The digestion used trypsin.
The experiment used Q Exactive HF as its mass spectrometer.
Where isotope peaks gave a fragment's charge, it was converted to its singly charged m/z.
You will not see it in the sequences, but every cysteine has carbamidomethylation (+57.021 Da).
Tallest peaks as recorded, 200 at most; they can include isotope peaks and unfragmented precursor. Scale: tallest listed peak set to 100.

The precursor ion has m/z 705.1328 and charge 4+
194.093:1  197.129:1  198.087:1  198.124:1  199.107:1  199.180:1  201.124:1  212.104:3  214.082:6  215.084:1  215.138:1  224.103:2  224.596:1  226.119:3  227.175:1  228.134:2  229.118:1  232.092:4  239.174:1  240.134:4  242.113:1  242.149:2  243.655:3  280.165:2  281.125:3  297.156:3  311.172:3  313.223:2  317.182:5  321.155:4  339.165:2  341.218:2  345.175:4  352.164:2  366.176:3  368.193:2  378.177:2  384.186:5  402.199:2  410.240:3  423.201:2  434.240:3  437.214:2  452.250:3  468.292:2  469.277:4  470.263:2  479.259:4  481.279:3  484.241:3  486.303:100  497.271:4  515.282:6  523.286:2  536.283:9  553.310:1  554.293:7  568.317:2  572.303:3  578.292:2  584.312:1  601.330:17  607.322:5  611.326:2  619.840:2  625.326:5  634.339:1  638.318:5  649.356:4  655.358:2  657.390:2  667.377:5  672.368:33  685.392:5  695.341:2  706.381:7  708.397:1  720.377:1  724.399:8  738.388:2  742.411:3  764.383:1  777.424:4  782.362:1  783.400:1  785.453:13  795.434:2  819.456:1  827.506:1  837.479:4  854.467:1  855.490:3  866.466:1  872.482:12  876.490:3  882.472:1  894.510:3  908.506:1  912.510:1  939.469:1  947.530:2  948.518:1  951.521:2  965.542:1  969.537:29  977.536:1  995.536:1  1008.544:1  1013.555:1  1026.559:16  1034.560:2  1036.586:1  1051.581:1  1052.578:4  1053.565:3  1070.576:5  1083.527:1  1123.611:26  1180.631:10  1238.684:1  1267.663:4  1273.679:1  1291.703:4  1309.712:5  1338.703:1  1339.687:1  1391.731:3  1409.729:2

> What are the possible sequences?
SSGLGLGLGLGTGPAAVAASGPGPSLADPTLR, 99%

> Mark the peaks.
486.303: y4, 243.655: y4++, 601.330: y5 +D, 672.368: y6 +A, 785.453: y7 +L, 872.482: y8 +S, 969.537: y9 +P, 1026.559: y10 +G, 1123.611: y11 +P, 1180.631: y12 +G, 1267.663: y13 +S, 634.339: y13++, 1338.703: y14 +A, 1409.729: y15 +A, 232.092: b3 +SSG, 345.175: b4 +L, 402.199: b5 +G, 515.282: b6 +L, 572.303: b7 +G, 685.392: b8 +L, 742.411: b9 +G, 855.490: b10 +L, 912.510: b11 +G, 1013.555: b12 +T, 1070.576: b13 +G, 1238.684: b15 +PA, 1309.712: b16 +A, 468.292: y4-H2O, 469.277: y4-NH3, 854.467: y8-H2O, 951.521: y9-H2O, 1008.544: y10-H2O, 625.326: y13-H2O++, 1391.731: y15-H2O, 214.082: b3-H2O, 384.186: b5-H2O, 497.271: b6-H2O, 554.293: b7-H2O, 667.377: b8-H2O, 724.399: b9-H2O, 837.479: b10-H2O, 894.510: b11-H2O, 1052.578: b13-H2O, 1291.703: b16-H2O, 317.182: a4, 657.390: a8, 197.129: TL-H2O internal, 199.107: PT internal, 201.124: SL internal, 212.104: GPG internal, 215.138: TL internal, 224.103: SGP-H2O internal, 226.119: GPA internal, 228.134: GLG internal, 240.134: PAA internal, 242.113: SGP internal, 242.149: AAV internal, 297.156: GPAA internal, 339.165: PGPS internal, 341.218: GLGL internal, 410.240: PAAVA internal, 452.250: PGPSL internal, 481.279: PAAVAA internal, 484.241: PSLAD internal, 523.286: PGPSLA internal, 215.084: b3-H2O isotope

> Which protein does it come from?
Uncharacterized protein (BJF96_g4449, A0AA44WKA5), residues 44 to 75 (other genes whose proteins hold it: 1).